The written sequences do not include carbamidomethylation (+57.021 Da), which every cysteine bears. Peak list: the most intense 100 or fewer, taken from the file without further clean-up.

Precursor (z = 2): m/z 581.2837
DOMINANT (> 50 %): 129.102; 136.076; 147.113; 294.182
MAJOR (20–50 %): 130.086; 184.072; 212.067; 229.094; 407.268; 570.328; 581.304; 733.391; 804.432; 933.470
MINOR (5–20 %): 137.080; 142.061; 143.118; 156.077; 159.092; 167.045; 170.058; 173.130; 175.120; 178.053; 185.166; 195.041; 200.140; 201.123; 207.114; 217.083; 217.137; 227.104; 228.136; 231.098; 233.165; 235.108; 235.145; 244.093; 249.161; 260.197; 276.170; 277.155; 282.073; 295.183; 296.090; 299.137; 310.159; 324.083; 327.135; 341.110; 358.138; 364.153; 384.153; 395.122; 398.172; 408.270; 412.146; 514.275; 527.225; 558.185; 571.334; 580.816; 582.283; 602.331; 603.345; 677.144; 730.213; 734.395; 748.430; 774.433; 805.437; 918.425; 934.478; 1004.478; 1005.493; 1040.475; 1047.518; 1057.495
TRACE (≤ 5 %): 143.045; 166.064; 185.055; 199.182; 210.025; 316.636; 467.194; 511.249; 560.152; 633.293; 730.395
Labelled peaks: {"147.113": "y1", "294.182": "y2", "407.268": "y3", "570.328": "y4", "733.391": "y5", "804.432": "y6", "933.470": "y7", "1047.518": "y8", "229.094": "b2", "358.138": "b3", "129.102": "y1-H2O", "130.086": "y1-NH3", "276.170": "y2-H2O", "277.155": "y2-NH3", "212.067": "b2-NH3", "341.110": "b3-NH3", "412.146": "b4-NH3", "207.114": "internal AY-CO", "235.108": "internal AY", "244.093": "internal NE", "299.137": "internal YY-CO", "327.135": "internal YY", "364.153": "internal EAY", "398.172": "internal AYY", "136.076": "immonium Y", "137.080": "immonium Y isotope", "295.183": "y2 isotope", "408.270": "y3 isotope", "571.334": "y4 isotope", "734.395": "y5 isotope", "805.437": "y6 isotope", "934.478": "y7 isotope"}
Sequence: NNEAYYIFK
How sure: firm
Other candidates: n/a
Mass error: +2.3 ppm
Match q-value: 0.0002
Precursor neutral mass: 1160.553 Da

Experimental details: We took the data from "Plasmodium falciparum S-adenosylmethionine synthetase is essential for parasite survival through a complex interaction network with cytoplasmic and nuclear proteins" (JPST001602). Sample details: organism: Plasmodium falciparum; strain: NF54; extract: streptavidin pull-down of biotinylated proteins; method: nanoLC-MS/MS Orbitrap Exploris 480 DDA positive mode. Enzyme: trypsin. The method of fragmentation was HCD.